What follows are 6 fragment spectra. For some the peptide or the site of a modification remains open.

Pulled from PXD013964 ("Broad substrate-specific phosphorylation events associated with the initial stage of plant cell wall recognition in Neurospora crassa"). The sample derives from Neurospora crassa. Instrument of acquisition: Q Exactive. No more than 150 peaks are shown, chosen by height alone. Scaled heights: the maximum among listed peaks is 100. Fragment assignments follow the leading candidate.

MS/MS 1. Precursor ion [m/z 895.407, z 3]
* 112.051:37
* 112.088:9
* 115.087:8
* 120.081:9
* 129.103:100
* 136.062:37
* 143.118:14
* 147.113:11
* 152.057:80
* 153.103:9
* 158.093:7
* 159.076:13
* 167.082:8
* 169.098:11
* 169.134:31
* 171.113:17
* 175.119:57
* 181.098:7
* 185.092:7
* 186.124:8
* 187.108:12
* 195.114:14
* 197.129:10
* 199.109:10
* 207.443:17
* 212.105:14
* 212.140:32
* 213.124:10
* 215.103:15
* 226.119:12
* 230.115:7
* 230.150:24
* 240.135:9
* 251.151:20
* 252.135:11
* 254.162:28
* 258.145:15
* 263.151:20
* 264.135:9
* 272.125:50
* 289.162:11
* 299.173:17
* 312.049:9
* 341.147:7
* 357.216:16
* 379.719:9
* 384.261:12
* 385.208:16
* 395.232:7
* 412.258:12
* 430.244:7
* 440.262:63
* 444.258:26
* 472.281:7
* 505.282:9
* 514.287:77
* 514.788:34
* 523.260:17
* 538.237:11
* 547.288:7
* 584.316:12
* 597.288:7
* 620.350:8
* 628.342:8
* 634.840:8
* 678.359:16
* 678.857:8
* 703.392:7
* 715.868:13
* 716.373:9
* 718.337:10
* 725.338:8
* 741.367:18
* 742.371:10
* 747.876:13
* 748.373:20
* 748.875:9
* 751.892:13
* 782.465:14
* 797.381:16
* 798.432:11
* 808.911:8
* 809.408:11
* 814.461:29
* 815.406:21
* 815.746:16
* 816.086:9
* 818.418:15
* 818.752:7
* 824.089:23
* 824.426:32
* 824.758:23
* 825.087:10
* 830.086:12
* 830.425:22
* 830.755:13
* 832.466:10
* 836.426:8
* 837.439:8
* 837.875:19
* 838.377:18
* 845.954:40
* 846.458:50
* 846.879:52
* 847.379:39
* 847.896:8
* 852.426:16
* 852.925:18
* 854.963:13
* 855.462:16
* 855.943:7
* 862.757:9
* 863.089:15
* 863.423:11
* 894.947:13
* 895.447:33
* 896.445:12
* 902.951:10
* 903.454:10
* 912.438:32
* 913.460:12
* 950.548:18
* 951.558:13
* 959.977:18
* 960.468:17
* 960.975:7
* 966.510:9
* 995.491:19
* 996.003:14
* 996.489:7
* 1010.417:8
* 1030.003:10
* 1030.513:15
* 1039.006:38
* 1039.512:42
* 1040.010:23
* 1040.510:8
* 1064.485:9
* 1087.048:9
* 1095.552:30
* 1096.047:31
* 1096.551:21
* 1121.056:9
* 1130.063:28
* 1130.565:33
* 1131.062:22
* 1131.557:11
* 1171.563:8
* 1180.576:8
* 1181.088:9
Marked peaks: 175.119 [y1 +R], 444.258 [y4 +PAT], 379.719 [y7^2 +ASR], 430.244 [y8^2 +T], 514.287 [y10^2 +PA], 230.150 [b2 +KT], 158.093 [y1-NH3], 505.282 [y10-H2O^2], 584.316 [y12-H3PO4^2], 634.840 [y13-H3PO4^2], 678.359 [y14-H3PO4^2], 718.337 [y14-H2O^2], 751.892 [y15-H3PO4^2], 808.911 [y16-H3PO4^2], 852.426 [y17-H3PO4^2], 902.951 [y18-H3PO4^2], 959.977 [y19-H3PO4^2], 995.491 [y20-H3PO4^2], 1039.006 [y21-H3PO4^2], 1095.552 [y22-H3PO4^2], 212.140 [b2-H2O], 213.124 [b2-NH3], 299.173 [b3-H3PO4], 412.258 [b4-H3PO4], 862.757 [prec-H3PO4^3], 112.088 [immonium R-NH3], 120.081 [immonium F], 514.788 [y10^2 iso1], 678.857 [y14-H3PO4^2 iso1], 809.408 [y16-H3PO4^2 iso1], 852.925 [y17-H3PO4^2 iso1], 863.089 [prec-H3PO4^3 iso1], 863.423 [prec-H3PO4^3 iso2], 903.454 [y18-H3PO4^2 iso1], 960.468 [y19-H3PO4^2 iso1], 960.975 [y19-H3PO4^2 iso2], 996.003 [y20-H3PO4^2 iso1], 996.489 [y20-H3PO4^2 iso2], 1039.512 [y21-H3PO4^2 iso1], 1040.010 [y21-H3PO4^2 iso2], 1040.510 [y21-H3PO4^2 iso3], 1096.047 [y22-H3PO4^2 iso1], 1096.551 [y22-H3PO4^2 iso2]
Candidate sequences:
1. KTS[Phospho]ISANTSNFSTAS[Phospho]PATASRPATR: likely, 80%

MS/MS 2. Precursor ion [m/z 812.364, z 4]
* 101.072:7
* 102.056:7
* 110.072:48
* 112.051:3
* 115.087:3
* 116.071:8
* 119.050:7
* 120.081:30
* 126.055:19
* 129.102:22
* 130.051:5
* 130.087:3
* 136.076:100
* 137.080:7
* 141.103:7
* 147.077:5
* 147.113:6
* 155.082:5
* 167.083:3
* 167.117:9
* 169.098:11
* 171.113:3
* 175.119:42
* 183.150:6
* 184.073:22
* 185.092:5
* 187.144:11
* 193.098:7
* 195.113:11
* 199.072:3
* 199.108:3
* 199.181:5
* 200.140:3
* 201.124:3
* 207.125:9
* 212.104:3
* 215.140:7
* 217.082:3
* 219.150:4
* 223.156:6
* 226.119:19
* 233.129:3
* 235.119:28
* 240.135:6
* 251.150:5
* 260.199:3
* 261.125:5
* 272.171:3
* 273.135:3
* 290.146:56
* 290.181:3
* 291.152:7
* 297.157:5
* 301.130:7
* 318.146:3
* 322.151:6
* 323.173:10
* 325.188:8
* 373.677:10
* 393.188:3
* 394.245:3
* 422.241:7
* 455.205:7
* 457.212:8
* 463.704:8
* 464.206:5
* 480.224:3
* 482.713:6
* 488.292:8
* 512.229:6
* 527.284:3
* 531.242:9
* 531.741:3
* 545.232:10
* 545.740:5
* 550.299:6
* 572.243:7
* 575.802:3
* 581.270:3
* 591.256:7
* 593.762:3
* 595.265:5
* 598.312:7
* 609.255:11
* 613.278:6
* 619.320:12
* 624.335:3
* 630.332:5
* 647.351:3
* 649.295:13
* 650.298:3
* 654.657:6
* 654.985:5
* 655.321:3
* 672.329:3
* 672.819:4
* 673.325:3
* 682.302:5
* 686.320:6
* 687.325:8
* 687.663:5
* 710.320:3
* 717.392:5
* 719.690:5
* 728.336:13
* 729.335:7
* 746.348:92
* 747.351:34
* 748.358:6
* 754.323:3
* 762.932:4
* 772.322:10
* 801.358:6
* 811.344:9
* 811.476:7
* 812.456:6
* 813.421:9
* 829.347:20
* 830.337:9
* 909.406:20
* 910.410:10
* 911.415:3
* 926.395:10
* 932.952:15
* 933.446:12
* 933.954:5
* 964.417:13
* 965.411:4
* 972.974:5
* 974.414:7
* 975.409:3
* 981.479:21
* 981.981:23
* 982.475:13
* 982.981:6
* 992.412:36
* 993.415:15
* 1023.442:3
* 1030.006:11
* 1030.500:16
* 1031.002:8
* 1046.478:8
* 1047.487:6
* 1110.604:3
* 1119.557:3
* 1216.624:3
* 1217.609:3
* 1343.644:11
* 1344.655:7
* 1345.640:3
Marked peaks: 175.119 [y1 +R], 290.146 [y2 +D], 649.295 [y5 +PFD], 746.348 [y6 +P], 373.677 [y6^2], 909.406 [y7 +Y], 1046.478 [y8 +H], 1343.644 [y11 +PSL], 672.329 [y11^2], 687.325 [y17^3], 318.146 [b3 +GYP], 455.205 [b4 +H], 613.278 [b6 +SA], 829.347 [b8 +SE], 992.412 [b9 +Y], 545.232 [b10^2 +P], 593.762 [b11^2 +P], 728.336 [y6-H2O], 932.952 [y16-H3PO4^2], 981.479 [y17-H3PO4^2], 1030.006 [y18-H3PO4^2], 595.265 [b6-H2O], 682.302 [b7-H2O], 974.414 [b9-H2O], 193.098 [a2], 801.358 [a8], 964.417 [a9], 167.083 [PS-H2O internal], 167.117 [PP-CO internal], 185.092 [PS internal], 195.113 [PP internal], 199.072 [SE-H2O internal], 201.124 [SL internal], 207.125 [PH-CO internal], 217.082 [SE internal], 223.156 [LH-CO internal], 226.119 [PQ internal], 233.129 [YP-CO internal], 235.119 [PH internal], 251.150 [LH internal], 261.125 [YP internal], 273.135 [HY-CO internal], 301.130 [HY internal], 322.151 [PHS internal], 323.173 [PPQ internal], 325.188 [PQV internal], 393.188 [PHSA internal], 422.241 [PPQV internal], 457.212 [PPFD internal], 480.224 [PHSAS internal], 550.299 [PPQVQ internal], 572.243 [PPFDD internal], 609.255 [PHSASE internal], 647.351 [PPPQVQ internal], 101.072 [immonium Q], 102.056 [immonium E], 110.072 [immonium H], 120.081 [immonium F], 136.076 [immonium Y], 137.080 [immonium Y iso1], 291.152 [y2 iso1], 545.740 [b10^2 iso1], 650.298 [y5 iso1], 687.663 [y17^3 iso1], 729.335 [y6-H2O iso1], 747.351 [y6 iso1], 748.358 [y6 iso2], 830.337 [b8 iso1], 910.410 [y7 iso1], 911.415 [y7 iso2], 933.446 [y16-H3PO4^2 iso1], 933.954 [y16-H3PO4^2 iso2], 965.411 [a9 iso1], 975.409 [b9-H2O iso1], 981.981 [y17-H3PO4^2 iso1], 982.475 [y17-H3PO4^2 iso2], 982.981 [y17-H3PO4^2 iso3], 993.415 [b9 iso1], 1030.500 [y18-H3PO4^2 iso1], 1031.002 [y18-H3PO4^2 iso2], 1047.487 [y8 iso1], 1344.655 [y11 iso1], 1345.640 [y11 iso2]
Candidate sequences:
1. GYPHSASEYPPPPQVQS[Phospho]PSLHYPPFDDR as its M+1 isotope: confident, 98%

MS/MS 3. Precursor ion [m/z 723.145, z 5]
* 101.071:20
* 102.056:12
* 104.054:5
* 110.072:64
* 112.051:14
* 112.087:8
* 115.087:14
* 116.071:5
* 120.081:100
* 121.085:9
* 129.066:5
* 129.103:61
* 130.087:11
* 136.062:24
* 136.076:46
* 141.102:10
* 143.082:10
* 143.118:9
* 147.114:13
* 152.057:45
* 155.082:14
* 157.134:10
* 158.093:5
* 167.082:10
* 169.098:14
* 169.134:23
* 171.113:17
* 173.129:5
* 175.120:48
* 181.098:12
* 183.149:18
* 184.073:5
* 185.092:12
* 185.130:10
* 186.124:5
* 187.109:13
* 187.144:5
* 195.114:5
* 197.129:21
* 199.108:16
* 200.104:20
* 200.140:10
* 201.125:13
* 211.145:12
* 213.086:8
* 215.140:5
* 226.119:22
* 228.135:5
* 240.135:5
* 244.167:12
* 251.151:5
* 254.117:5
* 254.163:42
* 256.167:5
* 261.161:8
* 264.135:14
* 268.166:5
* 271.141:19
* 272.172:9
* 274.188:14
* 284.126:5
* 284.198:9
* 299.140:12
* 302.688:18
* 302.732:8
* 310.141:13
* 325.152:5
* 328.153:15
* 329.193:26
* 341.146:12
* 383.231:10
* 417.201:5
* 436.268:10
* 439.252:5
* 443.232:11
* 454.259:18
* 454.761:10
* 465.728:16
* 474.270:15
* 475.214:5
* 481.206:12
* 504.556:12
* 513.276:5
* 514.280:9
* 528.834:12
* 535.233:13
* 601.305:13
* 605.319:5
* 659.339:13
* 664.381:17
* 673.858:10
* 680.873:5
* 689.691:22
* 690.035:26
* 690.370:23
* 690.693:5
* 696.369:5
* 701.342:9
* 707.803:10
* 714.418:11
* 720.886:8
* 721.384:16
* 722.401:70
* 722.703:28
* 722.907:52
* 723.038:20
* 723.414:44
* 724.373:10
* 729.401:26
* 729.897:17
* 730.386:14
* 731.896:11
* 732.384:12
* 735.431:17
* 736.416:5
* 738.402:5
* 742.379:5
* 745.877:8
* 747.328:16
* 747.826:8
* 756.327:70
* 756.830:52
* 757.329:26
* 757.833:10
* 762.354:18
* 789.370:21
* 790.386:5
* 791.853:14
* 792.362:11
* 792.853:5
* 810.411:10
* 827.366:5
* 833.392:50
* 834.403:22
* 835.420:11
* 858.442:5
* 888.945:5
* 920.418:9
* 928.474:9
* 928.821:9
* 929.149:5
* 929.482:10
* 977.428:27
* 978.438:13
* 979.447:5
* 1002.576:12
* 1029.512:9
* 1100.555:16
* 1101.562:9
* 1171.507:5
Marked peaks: 175.120 [y1 +R], 329.193 [y3 +PG], 443.232 [y4 +N], 514.280 [y5 +A], 601.305 [y6 +S], 789.370 [y8 +GM], 920.418 [y9 +M], 977.428 [y10 +G], 1171.507 [y12 +GH], 707.803 [y15^2 +GAD], 756.327 [y16^2 +P], 504.556 [y16^3], 791.853 [y17^2 +A], 827.366 [y18^2 +A], 254.163 [b2 +RP], 762.354 [b6], 833.392 [b7 +A], 417.201 [b7^2], 465.728 [b8^2 +P], 1029.512 [b9 +V], 1100.555 [b10 +A], 158.093 [y1-NH3], 747.328 [y16-H2O^2], 436.268 [b4-H3PO4], 664.381 [b6-H3PO4], 1002.576 [b10-H3PO4], 835.420 [b15-H2O^2], 226.119 [APG internal], 240.135 [AAP internal], 256.167 [LAA internal], 268.166 [APV internal], 271.141 [AAQ internal], 284.126 [DAP internal], 310.141 [PTE-H2O internal], 328.153 [PTE internal], 341.146 [PGAD internal], 475.214 [PTEF internal], 535.233 [PGADGH internal], 659.339 [PTEFLA internal], 101.071 [immonium Q], 102.056 [immonium E], 104.054 [immonium M], 110.072 [immonium H], 112.087 [immonium R-NH3], 120.081 [immonium F], 121.085 [immonium F iso1], 747.826 [y16-H2O^2 iso1], 756.830 [y16^2 iso1], 757.329 [y16^2 iso2], 757.833 [y16^2 iso3], 790.386 [y8 iso1], 792.362 [y17^2 iso1], 792.853 [y17^2 iso2], 834.403 [b7 iso1], 978.438 [y10 iso1], 979.447 [y10 iso2], 1101.562 [b10 iso1]
Candidate sequences:
1. RPS[Phospho]ILDAPVAPTEFLAAQAAPGADGHGMGMSANPGR as its M+1 isotope: confident, 98%

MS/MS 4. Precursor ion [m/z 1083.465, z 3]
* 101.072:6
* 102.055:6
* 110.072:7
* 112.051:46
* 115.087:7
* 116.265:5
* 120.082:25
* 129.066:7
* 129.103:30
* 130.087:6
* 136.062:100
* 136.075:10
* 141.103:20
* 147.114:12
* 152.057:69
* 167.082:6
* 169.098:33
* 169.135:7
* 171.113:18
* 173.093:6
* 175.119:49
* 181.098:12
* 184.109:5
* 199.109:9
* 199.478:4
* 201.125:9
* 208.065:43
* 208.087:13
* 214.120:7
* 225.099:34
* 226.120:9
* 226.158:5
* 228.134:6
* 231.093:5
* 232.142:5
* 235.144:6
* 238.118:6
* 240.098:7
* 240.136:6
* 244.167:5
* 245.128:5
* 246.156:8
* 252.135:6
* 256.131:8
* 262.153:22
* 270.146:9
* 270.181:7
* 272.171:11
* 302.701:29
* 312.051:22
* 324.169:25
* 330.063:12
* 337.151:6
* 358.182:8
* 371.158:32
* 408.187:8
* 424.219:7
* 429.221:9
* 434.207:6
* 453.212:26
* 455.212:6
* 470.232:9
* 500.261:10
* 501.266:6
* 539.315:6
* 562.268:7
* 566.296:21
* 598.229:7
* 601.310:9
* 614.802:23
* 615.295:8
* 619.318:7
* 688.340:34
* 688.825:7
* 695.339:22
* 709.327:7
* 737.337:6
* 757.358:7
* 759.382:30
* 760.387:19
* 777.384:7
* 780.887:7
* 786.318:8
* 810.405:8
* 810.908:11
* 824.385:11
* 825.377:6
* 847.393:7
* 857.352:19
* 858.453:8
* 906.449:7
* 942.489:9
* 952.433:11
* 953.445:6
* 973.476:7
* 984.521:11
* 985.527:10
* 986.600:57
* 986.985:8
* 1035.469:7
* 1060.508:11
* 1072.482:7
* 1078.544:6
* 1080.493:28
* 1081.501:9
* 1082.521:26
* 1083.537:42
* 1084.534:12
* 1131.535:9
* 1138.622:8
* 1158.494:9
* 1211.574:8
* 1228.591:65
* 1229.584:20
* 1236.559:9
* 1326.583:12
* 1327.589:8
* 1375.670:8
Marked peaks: 175.119 [y1 +R], 598.229 [y5], 786.318 [y7 +ST], 857.352 [y8 +A], 1158.494 [y11 +SDV], 1326.583 [y13 +PA], 737.337 [y14^2 +F], 225.099 [b2 +SH], 324.169 [b3 +V], 453.212 [b4 +E], 566.296 [b5 +L], 695.339 [b6 +E], 824.385 [b7 +E], 952.433 [b8 +Q], 1080.493 [b9 +Q], 358.182 [y3-H3PO4], 429.221 [y4-H3PO4], 500.261 [y5-H3PO4], 601.310 [y6-H3PO4], 688.340 [y7-H3PO4], 759.382 [y8-H3PO4], 858.453 [y9-H3PO4], 973.476 [y10-H3PO4], 1060.508 [y11-H3PO4], 1131.535 [y12-H3PO4], 1228.591 [y13-H3PO4], 614.802 [y13-H3PO4^2], 1375.670 [y14-H3PO4], 1236.559 [b11-H3PO4], 238.118 [PAS-H2O internal], 252.135 [PTA-H2O internal], 256.131 [PAS internal], 270.146 [PTA internal], 371.158 [PASD internal], 470.232 [PASDV internal], 101.072 [immonium Q], 102.055 [immonium E], 110.072 [immonium H], 120.082 [immonium F], 501.266 [y5-H3PO4 iso1], 615.295 [y13-H3PO4^2 iso1], 760.387 [y8-H3PO4 iso1], 825.377 [b7 iso1], 953.445 [b8 iso1], 1081.501 [b9 iso1], 1229.584 [y13-H3PO4 iso1], 1327.589 [y13 iso1]
Candidate sequences:
1. SHVELEEQQSS[Phospho]PTAATFPASDVASTAANS[Phospho]R: possible, 50%
2. SHVELEEQQS[Phospho]SPTAATFPASDVASTAANS[Phospho]R: unlikely, 20%
3. SHVELEEQQSS[Phospho]PTAATFPASDVAS[Phospho]TAANSR: unlikely, 10%

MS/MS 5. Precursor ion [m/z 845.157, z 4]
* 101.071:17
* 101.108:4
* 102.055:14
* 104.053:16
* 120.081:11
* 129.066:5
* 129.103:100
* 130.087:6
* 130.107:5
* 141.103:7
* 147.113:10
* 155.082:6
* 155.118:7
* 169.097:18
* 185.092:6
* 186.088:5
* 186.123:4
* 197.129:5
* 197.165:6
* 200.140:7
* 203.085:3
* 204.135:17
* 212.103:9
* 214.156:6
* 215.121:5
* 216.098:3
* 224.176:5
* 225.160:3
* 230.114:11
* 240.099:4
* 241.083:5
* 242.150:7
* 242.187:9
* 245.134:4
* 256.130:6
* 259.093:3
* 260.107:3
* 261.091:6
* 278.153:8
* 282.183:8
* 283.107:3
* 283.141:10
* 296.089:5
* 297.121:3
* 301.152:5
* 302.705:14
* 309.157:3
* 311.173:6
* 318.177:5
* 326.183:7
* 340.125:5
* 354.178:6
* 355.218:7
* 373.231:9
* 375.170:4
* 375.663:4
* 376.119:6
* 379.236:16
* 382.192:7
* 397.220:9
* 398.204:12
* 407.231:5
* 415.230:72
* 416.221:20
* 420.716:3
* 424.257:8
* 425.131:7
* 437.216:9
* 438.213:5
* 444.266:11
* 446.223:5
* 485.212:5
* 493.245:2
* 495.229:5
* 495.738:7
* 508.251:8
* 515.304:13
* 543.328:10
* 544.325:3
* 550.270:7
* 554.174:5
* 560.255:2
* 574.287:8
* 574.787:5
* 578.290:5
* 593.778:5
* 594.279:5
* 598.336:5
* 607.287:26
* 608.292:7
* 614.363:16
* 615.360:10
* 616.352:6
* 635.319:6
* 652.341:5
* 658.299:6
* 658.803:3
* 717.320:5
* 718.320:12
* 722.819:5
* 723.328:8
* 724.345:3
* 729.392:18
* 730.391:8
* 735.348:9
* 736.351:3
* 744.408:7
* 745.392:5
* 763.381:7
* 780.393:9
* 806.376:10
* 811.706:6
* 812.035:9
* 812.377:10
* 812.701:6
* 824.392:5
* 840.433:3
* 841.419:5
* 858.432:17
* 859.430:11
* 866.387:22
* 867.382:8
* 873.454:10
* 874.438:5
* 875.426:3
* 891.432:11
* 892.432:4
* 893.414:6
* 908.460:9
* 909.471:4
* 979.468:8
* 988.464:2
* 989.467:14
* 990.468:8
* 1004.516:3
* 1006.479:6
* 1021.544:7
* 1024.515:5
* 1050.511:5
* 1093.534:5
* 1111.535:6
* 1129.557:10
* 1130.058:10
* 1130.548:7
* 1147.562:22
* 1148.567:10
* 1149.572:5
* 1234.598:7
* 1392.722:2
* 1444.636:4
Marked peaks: no ion series assigned
Candidate sequences: none found

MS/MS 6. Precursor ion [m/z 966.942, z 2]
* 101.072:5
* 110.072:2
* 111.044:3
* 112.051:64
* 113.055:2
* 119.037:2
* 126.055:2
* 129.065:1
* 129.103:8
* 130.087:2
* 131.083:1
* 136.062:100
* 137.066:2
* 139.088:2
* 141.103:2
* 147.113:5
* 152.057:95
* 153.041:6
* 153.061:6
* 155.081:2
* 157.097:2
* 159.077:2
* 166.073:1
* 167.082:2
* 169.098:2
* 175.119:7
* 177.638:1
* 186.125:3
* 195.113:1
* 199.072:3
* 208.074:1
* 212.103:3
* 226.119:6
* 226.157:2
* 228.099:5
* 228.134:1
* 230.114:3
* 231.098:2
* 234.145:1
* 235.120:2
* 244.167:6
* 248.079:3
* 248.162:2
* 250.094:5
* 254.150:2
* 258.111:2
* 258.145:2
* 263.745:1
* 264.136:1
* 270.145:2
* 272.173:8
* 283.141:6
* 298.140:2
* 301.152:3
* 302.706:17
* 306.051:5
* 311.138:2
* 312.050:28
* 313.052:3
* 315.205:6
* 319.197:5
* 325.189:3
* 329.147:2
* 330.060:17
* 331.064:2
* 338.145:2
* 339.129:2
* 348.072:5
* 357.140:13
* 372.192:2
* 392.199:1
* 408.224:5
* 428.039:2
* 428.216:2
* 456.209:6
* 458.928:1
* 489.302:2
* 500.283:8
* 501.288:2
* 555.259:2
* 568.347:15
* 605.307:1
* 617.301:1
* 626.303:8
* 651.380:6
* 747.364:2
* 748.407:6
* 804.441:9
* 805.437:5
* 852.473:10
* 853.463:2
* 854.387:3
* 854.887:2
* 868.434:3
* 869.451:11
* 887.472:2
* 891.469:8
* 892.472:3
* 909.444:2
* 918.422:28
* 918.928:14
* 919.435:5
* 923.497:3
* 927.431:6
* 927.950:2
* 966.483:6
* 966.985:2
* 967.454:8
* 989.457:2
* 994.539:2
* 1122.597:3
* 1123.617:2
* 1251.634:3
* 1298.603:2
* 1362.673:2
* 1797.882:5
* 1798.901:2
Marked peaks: no ion series assigned
Candidate sequences: unassigned